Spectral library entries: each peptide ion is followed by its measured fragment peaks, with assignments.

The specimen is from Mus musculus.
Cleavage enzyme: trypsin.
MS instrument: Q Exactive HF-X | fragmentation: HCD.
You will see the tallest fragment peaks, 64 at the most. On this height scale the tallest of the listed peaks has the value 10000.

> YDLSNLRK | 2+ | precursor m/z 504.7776
938.460, 112 | 883.537, 959 | 845.484, 1794 "y7" | 828.468, 157 |
779.360, 219 | 766.433, 217 | 762.347, 311 | 730.456, 2219 "y6" |
717.386, 276 | 663.278, 648 | 619.375, 908 | 617.373, 2842 "y5" |
602.367, 696 | 600.360, 443 | 534.235, 339 | 530.341, 834 "y4" |
474.268, 588 | 442.274, 437 | 435.163, 450 | 423.247, 761 "y7(2+)" |
416.036, 547 | 400.194, 617 | 365.732, 1439 "y6(2+)" | 345.975, 433 |
329.157, 783 | 301.059, 660 | 299.062, 1484 | 279.098, 3054 "b2" |
275.208, 715 | 251.103, 1941 "a2" | 233.092, 1032 | 201.123, 966 "int LS" |
175.119, 2004 | 159.113, 3137 | 147.113, 1765 "y1" | 136.076, 9297 "Y immonium" |
129.102, 6846 "y1-H2O" | 110.072, 1892 | 86.097, 10000 "L/I immonium" | 84.081, 2844 "K-NH3 immonium" |
84.045, 1105 | 72.081, 4177 | 70.066, 2949
Confidence: 99%

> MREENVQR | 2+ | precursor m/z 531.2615
913.448, 761 "y7-NH3" | 905.414, 381 | 887.395, 1392 "b7" | 859.405, 637 "a7" |
846.422, 852 | 774.377, 2338 "y6" | 759.347, 1657 "b6" | 731.349, 1504 "a6" |
717.312, 721 | 708.300, 1839 | 685.811, 1679 | 660.277, 1057 "b5" |
650.788, 556 | 645.337, 1175 "y5" | 635.286, 1618 | 634.790, 1028 |
522.748, 2488 "parent-NH3(2+)" | 492.567, 1446 | 492.231, 5213 | 491.899, 582 |
486.232, 549 | 465.742, 645 "y7(2+)" | 457.227, 563 "y7-NH3(2+)" | 382.188, 677 |
366.180, 369 | 303.178, 760 "y2" | 301.129, 420 | 288.148, 896 "b2" |
286.150, 684 "y2-NH3" | 271.123, 2177 "b2-NH3" | 269.125, 957 | 246.156, 849 |
215.418, 1466 | 175.119, 10000 "y1" | 175.072, 1505 | 129.103, 4451 |
112.087, 1676 "R-NH3 immonium" | 104.053, 2609 "M immonium" | 101.072, 1187 "Q immonium" | 88.040, 506 |
87.056, 254 "N immonium" | 86.097, 485 | 84.082, 1343 | 84.045, 495 "E-H2O immonium" |
74.061, 701
Confidence: 99%

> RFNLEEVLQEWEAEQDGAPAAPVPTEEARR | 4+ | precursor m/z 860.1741
2144.981, 158 "b18" | 1773.848, 556 "b14" | 1644.796, 798 "b13" | 1573.767, 1383 "b12" |
1545.775, 278 "a12" | 1517.719, 332 | 1444.724, 1484 "b11" | 1418.661, 605 |
1417.754, 419 | 1416.724, 406 "a11" | 1381.778, 267 | 1304.693, 657 |
1276.645, 933 | 1258.643, 6509 "b10" | 1219.575, 1158 | 1210.569, 823 "y22-NH3(2+)" |
1155.041, 2054 "y21(2+)" | 1129.601, 3215 "b9" | 1090.520, 3318 "y20(2+)" | 1054.547, 1305 |
1001.541, 4641 "b8" | 997.484, 3674 "y19(2+)" | 932.962, 6069 "y18(2+)" | 897.442, 3689 "y17(2+)" |
888.456, 6323 "b7" | 832.922, 3708 "y16(2+)" | 789.390, 3787 "b6" | 768.892, 5205 "y15(2+)" |
711.378, 10000 "y14(2+)" | 682.865, 1028 "y13(2+)" | 660.348, 1129 "b5" | 647.349, 8623 "y12(2+)" |
629.826, 820 "b10(2+)" | 586.332, 1002 | 563.304, 555 "y10(2+)" | 531.302, 770 "b4" |
527.787, 1205 "y9(2+)" | 501.274, 438 "b8(2+)" | 445.176, 402 | 444.733, 547 "b7(2+)" |
444.179, 392 | 431.903, 403 "y12(3+)" | 429.725, 801 "y7(2+)" | 427.163, 488 |
387.163, 441 | 371.194, 621 "int LQE" | 355.126, 301 | 316.127, 1010 "int EW" |
305.099, 403 | 301.116, 306 "int QDG" | 298.115, 608 | 285.134, 1569 |
258.109, 1232 "int QE" | 242.150, 1086 "int LQ" | 240.134, 732 "int APA"
Confidence: 99%

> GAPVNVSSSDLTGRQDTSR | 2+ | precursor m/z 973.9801
1790.850, 654 | 1774.791, 261 | 1772.839, 764 "b18" | 1605.753, 821 "y15-NH3" |
1584.758, 5976 "b16" | 1492.721, 379 | 1491.699, 586 "y14-NH3" | 1487.732, 257 |
1469.730, 323 "b15" | 1409.668, 825 "y13" | 1392.639, 2389 "y13-NH3" | 1341.684, 522 "b14" |
1306.596, 325 | 1305.576, 811 | 1218.560, 503 "y11-NH3" | 1149.493, 329 |
1130.546, 419 "y10-H2O" | 1113.493, 231 | 1033.536, 4702 "y9" | 1016.519, 646 "y9-NH3" |
1015.522, 548 "y9-H2O" | 1000.473, 266 | 964.975, 7025 "parent-H2O(2+)" | 892.933, 536 |
889.451, 293 | 811.887, 507 "y15(2+)" | 803.377, 681 "y15-NH3(2+)" | 802.384, 523 "y7-NH3" |
798.384, 548 | 786.359, 1026 | 754.871, 461 "y14(2+)" | 705.841, 463 "y13(2+) isotope" |
705.338, 291 "y13(2+)" | 671.338, 294 "b14(2+)" | 625.334, 414 "b7" | 608.305, 278 "b7-NH3" |
606.289, 850 "y5" | 538.297, 1653 "b6" | 521.272, 987 "b6-NH3" | 517.273, 2516 "y9(2+)" |
510.303, 387 "a6" | 493.274, 294 | 478.226, 505 "y4" | 439.230, 638 "b5" |
422.202, 475 "b5-NH3" | 411.238, 358 "a5" | 410.241, 760 "int PVNV" | 382.247, 288 |
363.198, 10000 "y3" | 345.189, 293 "y3-H2O" | 325.189, 388 "b4" | 311.172, 1609 "int PVN" |
297.193, 472 "a4" | 289.163, 466 | 262.152, 618 "y2" | 226.119, 1256 "b3" |
214.711, 396 | 214.120, 400 "int VN" | 197.128, 526 "int PV" | 175.119, 2728 "y1" |
173.129, 246 | 169.133, 896 "int PV-CO" | 157.109, 233 "y1-H2O" | 147.113, 265
Confidence: 99%